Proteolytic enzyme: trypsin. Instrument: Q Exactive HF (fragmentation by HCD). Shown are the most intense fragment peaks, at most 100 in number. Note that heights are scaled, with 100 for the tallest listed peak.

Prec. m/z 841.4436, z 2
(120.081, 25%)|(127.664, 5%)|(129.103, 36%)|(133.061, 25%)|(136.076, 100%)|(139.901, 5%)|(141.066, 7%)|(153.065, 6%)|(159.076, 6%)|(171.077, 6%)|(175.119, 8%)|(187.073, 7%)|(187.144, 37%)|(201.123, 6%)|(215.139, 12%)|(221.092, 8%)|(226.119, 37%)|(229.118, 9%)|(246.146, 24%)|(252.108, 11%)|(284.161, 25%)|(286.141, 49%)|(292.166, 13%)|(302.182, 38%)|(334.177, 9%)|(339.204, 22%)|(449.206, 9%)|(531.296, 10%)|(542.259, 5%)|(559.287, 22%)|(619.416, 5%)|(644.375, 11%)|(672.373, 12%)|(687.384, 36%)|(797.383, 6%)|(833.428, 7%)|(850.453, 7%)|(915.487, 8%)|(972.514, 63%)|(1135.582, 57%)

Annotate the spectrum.
133.06 = y(1), 246.15 = y(2), 187.07 = b(2), 286.14 = b(3), 449.21 = b(4), 915.49 = b(8), 972.51 = b(9), 1135.58 = b(10), 229.12 = y(2)-NH3, 559.29 = b(5)-H2O, 159.08 = a(2), 187.14 = int(TL-CO), 201.12 = int(IS), 215.14 = int(TL), 221.09 = int(GY), 226.12 = int(PQ), 292.17 = int(YK), 334.18 = int(LGY), 339.20 = int(PQL), 672.37 = int(PQLGYI), 136.08 = immonium Y

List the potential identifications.
ADVYKPQLGYISTLN
Confidence: very high, 99%
Other possibilities: nothing close

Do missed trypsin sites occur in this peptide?
Missed sites: 0.

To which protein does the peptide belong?
12S seed storage protein CRA1 (CRA1, P15455), residues 303 to 317 (not unique: other genes encoding it, 5).